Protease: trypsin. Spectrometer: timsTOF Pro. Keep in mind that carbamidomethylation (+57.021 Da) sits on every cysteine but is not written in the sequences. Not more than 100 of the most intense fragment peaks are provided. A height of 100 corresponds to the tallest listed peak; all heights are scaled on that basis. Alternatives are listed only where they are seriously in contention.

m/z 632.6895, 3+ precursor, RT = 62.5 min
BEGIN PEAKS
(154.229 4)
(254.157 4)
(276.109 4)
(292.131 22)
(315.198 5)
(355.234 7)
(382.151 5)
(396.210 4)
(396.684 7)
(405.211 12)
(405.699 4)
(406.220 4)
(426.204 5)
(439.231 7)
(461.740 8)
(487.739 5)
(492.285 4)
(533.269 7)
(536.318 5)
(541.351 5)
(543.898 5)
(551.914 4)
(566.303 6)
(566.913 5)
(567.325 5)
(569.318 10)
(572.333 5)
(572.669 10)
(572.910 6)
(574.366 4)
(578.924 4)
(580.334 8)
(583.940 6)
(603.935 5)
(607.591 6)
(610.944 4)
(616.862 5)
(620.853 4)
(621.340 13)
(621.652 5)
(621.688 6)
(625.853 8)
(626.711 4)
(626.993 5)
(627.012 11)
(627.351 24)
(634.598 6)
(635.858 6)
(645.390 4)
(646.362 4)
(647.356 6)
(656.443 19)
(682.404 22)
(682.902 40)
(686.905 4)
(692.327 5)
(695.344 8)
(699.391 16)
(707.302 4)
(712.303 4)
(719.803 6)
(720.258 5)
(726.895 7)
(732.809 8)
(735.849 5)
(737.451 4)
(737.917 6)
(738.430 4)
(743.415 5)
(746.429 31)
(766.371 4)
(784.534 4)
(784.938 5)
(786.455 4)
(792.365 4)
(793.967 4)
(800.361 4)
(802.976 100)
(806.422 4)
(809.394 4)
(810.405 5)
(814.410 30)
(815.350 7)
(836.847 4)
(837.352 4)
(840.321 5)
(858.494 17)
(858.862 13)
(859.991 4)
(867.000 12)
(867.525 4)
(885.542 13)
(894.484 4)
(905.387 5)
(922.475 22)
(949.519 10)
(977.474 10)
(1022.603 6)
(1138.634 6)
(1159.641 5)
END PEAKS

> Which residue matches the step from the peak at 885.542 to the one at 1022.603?
Peak-to-peak difference 137.061; matches histidine (H), residue mass 137.059.

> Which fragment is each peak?
656.44 y6 | 885.54 y8 | 1022.60 y9 | 569.32 y10^2 | 625.85 y11^2 | 682.40 y12^2 | 746.43 y13^2 | 802.98 y14^2 | 867.00 y15^2 | 292.13 b2 | 405.21 b3 | 533.27 b4 | 646.36 b5 | 315.20 y3-H2O | 867.53 y8-H2O | 616.86 y11-H2O^2 | 737.92 y13-NH3^2 | 793.97 y14-H2O^2 | 858.49 y15-NH3^2 | 627.01 prec-NH3^3 | 355.23 int LQI | 627.35 prec-NH3^3 isotope

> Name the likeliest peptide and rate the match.
YQLQIIDHTQPLLVSK [99%]

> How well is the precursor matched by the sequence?
The mass error is -2.6 ppm, as the calculated m/z is 632.6912.

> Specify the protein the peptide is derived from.
Uncharacterized protein (EDS130_LOCUS5270, A0A813THE0, Adineta ricciae), residues 390 to 405; it is shared, with other genes numbering 1.